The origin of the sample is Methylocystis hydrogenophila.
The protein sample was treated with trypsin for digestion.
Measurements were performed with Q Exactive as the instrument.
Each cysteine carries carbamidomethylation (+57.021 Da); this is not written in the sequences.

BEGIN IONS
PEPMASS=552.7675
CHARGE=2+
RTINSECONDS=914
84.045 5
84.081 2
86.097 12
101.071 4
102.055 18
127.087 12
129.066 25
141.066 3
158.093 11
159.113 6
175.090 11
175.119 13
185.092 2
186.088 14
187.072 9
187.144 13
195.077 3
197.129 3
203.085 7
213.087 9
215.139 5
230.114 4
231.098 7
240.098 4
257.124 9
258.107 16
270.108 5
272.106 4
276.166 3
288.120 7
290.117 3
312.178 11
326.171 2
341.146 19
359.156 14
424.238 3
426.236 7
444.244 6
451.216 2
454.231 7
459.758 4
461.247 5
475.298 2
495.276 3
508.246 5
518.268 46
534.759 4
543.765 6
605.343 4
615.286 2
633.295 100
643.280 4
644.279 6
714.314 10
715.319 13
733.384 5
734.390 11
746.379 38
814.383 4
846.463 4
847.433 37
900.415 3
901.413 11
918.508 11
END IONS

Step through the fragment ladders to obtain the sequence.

Precursor record: m/z 552.7675 | charge 2+ | neutral mass 1103.520 Da.

Here is the y series, read from the C-terminus and starting from water plus a proton (19.018):
y1 175.119: +156.101 = R
y2 276.166: +101.047 = T
y4 461.247: +185.081 = a mass that would fit A + N, or G + Q
y5 518.268: +57.021 = G
y6 633.295: +115.027 = D
y7 746.379: +113.084 = L/I
y8 847.433: +101.054 = T
Last y -> MH+ (whole peptide): 257.09 = a mass that would fit C(+57.02) + P, or E + Q

From a start of one proton (1.007), the b ions read from the N-terminal end:
b(n) 129.066: +128.059 = a mass that would fit Q, or A + G
b(n) 258.107: +129.041 = E
b(n) 359.156: +101.049 = T

Sequence with mass gaps: [128.059 Da]ETLDG[185.081 Da]TR. Read L as L or I.

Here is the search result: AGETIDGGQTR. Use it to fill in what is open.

- AG: calculated 128.059, observed 128.059
- GQ: calculated 185.080, observed 185.081
Calculated mass 1103.521 Da; observed 1103.520 Da.

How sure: confident, 99%
Ion assignments: y(6)+ 633.295; y(5)+ 518.268; y(7)+ 746.379; y(8)+ 847.433; b(2)+ 129.066; b(4)-H2O+ 341.146; immonium E 102.055; b(3)+ 258.107; b(4)+ 359.156; int. GQ 186.088; y(1)+ 175.119; int. TI-CO 187.144; immonium L/I 86.097; y(1)-NH3+ 158.093; int. GE 187.072; int. ET-H2O 213.087; b(5)-H2O+ 454.231; int. GET 288.120; int. ET 231.098; parent-H2O++ 543.765; int. GET-H2O 270.108; int. TI 215.139; y(10)-H2O++ 508.246; y(4)+ 461.247; immonium E-H2O 84.045; a(3)+ 230.114; b(3)-H2O+ 240.098; a(2)+ 101.071; int. TI-H2O 197.129; y(2)+ 276.166; y(6)-H2O+ 615.286